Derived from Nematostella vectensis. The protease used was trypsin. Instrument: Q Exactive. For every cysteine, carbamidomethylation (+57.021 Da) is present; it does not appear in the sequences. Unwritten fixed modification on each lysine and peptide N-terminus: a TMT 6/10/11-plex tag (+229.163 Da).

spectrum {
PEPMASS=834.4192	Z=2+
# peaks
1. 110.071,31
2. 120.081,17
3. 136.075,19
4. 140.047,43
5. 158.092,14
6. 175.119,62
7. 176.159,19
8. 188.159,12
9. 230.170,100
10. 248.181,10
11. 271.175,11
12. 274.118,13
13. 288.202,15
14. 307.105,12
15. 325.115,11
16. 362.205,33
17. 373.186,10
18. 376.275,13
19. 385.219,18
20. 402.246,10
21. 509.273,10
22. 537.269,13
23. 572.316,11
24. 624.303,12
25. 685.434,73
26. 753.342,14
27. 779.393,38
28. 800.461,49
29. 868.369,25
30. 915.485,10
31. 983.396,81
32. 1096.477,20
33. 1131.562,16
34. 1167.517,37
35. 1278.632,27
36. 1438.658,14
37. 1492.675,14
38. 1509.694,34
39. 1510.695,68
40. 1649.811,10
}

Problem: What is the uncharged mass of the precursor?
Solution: In daltons, 1666.824, from (m/z − 1.00728) × 2.

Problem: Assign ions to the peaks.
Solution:
175.12	y1 +R
288.20	y2 +I
402.25	y3 +N
685.43	y6 +LAV
800.46	y7 +D
915.49	y8 +D
1131.56	y10 +SE
1278.63	y11 +F
537.27	b2 +CF
624.30	b3 +S
753.34	b4 +E
868.37	b5 +D
983.40	b6 +D
1096.48	b7 +L
1167.52	b8 +A
158.09	y1-NH3
271.18	y2-NH3
385.22	y3-NH3
362.21	a1
509.27	a2
120.08	imm F
230.17	intact tag

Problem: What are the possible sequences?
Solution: CFSEDDLAVNIR
How sure: 99%

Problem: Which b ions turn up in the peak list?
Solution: b2, b3, b4, b5, b6, b7 and b8.

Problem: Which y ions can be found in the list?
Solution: y1, y2, y3, y6, y7, y8, y10 and y11.

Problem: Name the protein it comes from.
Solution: non-specific serine/threonine protein kinase (NEMVEDRAFT_v1g159600, A7RJW4), residues 1358 to 1369.

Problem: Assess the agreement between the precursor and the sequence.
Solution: Against the calculated m/z of 834.4167, the error is +3.0 ppm.